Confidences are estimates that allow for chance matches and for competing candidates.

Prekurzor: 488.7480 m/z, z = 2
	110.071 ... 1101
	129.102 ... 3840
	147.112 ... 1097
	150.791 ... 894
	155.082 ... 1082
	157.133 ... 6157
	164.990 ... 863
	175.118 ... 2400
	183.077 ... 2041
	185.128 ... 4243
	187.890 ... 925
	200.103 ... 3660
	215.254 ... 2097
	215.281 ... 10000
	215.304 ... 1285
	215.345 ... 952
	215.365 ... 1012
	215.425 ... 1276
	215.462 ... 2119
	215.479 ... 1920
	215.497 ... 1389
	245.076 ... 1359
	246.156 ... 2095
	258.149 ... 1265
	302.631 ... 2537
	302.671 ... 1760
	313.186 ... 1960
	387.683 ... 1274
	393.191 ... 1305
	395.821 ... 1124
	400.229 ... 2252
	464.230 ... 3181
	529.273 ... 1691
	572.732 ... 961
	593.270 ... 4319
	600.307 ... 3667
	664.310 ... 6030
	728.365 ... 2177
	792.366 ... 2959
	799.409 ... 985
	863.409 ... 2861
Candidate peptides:
* IAQAEAM(+15.99)AR - confident, 99%
Formula: C39H69N13O14S | Monoisotopic mass: 975.4808 Da | Measured neutral mass: 975.481 Da | Order not shown by the fragments: none
Fragment assignments:
| m/z | ion |
|---|---|
| 157.133 | a2 |
| 664.310 | y6 |
| 593.270 | y5 |
| 185.128 | b2 |
| 600.307 | y6-CH4SO |
| 200.103 | internal AQ |
| 464.230 | y4 |
| 792.366 | y7 |
| 863.409 | y8 |
| 175.118 | y1 |
| 400.229 | y4-CH4SO |
| 728.365 | y7-CH4SO |
| 246.156 | y2 |
| 313.186 | b3 |
| 529.273 | y5-CH4SO |
| 393.191 | y3 |
| 387.683 | y7-H2O^2+ |
| 799.409 | y8-CH4SO |

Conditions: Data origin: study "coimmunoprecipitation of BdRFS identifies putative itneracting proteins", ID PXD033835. The sample analysed here came from Brachypodium distachyon. The sample: material: leaf; health: healthy; extract: co-immunoprecipitation eluate, in-gel trypsin digest. Digested with trypsin. The peptide ions were fragmented by HCD; the mass spectrometer was Q Exactive HF.